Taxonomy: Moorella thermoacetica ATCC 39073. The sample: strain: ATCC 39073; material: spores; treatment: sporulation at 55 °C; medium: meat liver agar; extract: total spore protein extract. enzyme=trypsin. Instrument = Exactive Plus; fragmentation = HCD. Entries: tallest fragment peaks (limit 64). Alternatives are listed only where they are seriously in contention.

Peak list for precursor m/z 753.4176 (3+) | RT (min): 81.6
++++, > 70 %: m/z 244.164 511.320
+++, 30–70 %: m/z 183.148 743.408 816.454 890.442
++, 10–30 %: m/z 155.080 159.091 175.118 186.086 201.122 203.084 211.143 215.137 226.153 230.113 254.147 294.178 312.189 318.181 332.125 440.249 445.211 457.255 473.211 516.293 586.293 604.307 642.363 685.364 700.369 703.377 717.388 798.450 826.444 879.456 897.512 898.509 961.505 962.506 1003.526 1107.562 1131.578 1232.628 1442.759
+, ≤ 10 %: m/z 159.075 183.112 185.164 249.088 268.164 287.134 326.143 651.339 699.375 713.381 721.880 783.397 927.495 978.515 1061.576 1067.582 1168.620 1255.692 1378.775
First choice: LSAGAGFIVPITGAIM(ox)TMPGLPK
ID confidence: 99%
Observed mass: 2257.231 Da; Residues whose order the peaks leave open: L1-S2, A3-F7, P10-I11, G13-A14, P19-L21, P22-K23
Annotation: y2 244.16, y5 511.32, y8 890.44, int PI-CO 183.15, b9 816.45, y7 743.41, b7-H2O 586.29, y8-CH4SO 826.44, b8 717.39, b7 604.31, int PI 211.14, b2 201.12, y6 642.36, y2-H2O 226.15, int PITGA 440.25, y12 1232.63, int PIT-H2O 294.18, y14 1442.76, int GAG 186.09, b9-H2O 798.45, y9 1003.53, int PG 155.08, int IT 215.14, b3-H2O 254.15, int PIT 312.19, int GFI 318.18, int TGA 230.11, y11 1131.58, int M(ox)T 249.09, b8-H2O 699.38, int PGL 268.16, b2-H2O 183.11, y14^2 721.88, int SAGA 287.13, b14 1255.69, y11-CH4SO 1067.58, int SA 159.08